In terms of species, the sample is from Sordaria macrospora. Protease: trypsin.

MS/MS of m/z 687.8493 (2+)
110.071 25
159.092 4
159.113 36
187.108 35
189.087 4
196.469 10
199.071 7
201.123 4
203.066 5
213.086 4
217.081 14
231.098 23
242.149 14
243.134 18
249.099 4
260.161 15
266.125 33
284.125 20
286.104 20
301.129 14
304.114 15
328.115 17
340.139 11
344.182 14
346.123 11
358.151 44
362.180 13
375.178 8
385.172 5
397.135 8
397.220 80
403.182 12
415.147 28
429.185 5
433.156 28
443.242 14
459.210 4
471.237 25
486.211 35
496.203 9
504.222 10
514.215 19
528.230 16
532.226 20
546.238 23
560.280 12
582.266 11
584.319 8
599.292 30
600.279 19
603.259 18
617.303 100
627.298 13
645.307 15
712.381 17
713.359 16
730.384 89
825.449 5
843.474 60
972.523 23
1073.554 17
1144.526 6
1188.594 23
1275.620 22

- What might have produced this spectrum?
  VSDTEIIGYHQL
Conf.: 0.99

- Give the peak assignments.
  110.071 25 immonium H
159.092 4 ?
159.113 36 a(2)
187.108 35 b(2)
189.087 4 int DT-CO
196.469 10 ?
199.071 7 int DT-H2O
201.123 4 ?
203.066 5 int SD
213.086 4 int TE-H2O
217.081 14 int DT
231.098 23 int TE
242.149 14 y(2)-H2O
243.134 18 y(2)-NH3
249.099 4 ?
260.161 15 y(2)
266.125 33 int HQ
284.125 20 b(3)-H2O
286.104 20 int SDT-H2O
301.129 14 int YH
304.114 15 int SDT
328.115 17 int DTE-H2O
340.139 11 ?
344.182 14 int TEI
346.123 11 int DTE
358.151 44 int GYH
362.180 13 ?
375.178 8 ?
385.172 5 b(4)-H2O
397.135 8 ?
397.220 80 y(3)
403.182 12 b(4)
415.147 28 ?
429.185 5 int YHQ
433.156 28 int SDTE
443.242 14 ?
459.210 4 int DTEI
471.237 25 int IGYH
486.211 35 int GYHQ
496.203 9 ?
504.222 10 ?
514.215 19 b(5)-H2O
528.230 16 ?
532.226 20 b(5)
546.238 23 ?
560.280 12 y(4)
582.266 11 ?
584.319 8 ?
599.292 30 ?
600.279 19 y(5)-NH3
603.259 18 ?
617.303 100 y(5)
627.298 13 b(6)-H2O
645.307 15 b(6)
712.381 17 ?
713.359 16 y(6)-NH3
730.384 89 y(6)
825.449 5 ?
843.474 60 y(7)
972.523 23 y(8)
1073.554 17 y(9)
1144.526 6 ?
1188.594 23 y(10)
1275.620 22 y(11)

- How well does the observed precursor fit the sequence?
  Calc. m/z 687.8486, error +1.0 ppm.

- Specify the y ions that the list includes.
  y2, y3, y4, y5, y6, y7, y8, y9, y10 and y11.